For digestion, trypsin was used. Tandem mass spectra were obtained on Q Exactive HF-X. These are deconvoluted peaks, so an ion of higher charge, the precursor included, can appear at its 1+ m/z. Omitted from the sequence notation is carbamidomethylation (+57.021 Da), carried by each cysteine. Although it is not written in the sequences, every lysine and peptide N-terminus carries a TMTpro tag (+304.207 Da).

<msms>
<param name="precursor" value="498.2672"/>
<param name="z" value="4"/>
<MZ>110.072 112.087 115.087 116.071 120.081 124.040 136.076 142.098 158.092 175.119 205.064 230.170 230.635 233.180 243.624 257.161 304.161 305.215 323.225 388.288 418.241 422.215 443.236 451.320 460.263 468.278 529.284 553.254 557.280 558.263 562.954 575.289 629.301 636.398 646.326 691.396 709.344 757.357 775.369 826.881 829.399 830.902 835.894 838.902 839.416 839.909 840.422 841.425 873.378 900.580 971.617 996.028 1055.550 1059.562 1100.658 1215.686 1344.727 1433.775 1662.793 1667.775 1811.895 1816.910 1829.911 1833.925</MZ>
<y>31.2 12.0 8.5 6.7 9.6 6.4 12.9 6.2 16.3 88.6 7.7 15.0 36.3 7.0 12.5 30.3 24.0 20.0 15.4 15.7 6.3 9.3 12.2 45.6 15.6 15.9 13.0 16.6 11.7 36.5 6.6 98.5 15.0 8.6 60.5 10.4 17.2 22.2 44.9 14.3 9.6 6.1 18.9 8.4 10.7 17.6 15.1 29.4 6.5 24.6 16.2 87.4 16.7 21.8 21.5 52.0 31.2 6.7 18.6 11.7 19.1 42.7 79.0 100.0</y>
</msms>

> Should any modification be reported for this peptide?
Yes, it has deamidation on N8.

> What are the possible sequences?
{"YKAEDEAN[+0.9840]RER": "99%"}

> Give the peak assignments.
imm(R-NH3) at 112.087, imm(Y) at 136.076, y1-NH3+ at 158.092, y1+ at 175.119, y3++ at 230.635, y2+ at 304.161, intact tag at 305.215, y3-NH3+ at 443.236, y3+ at 460.263, b1+ at 468.278, y4-H2O+ at 557.280, y4-NH3+ at 558.263, y4+ at 575.289, y5-NH3+ at 629.301, y5+ at 646.326, y6-H2O+ at 757.357, y6+ at 775.369, y7-NH3+ at 873.378, b2+ at 900.580, b3+ at 971.617, b4+ at 1100.658, b5+ at 1215.686, b6+ at 1344.727

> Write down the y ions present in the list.
y1, y2, y3, y4, y5 and y6.

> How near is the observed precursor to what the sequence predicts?
Theoretical m/z 498.2676; mass error -0.8 ppm.

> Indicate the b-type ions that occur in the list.
b1, b2, b3, b4, b5 and b6.

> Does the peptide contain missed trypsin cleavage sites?
Number missed: 2, directly after K2 and R9.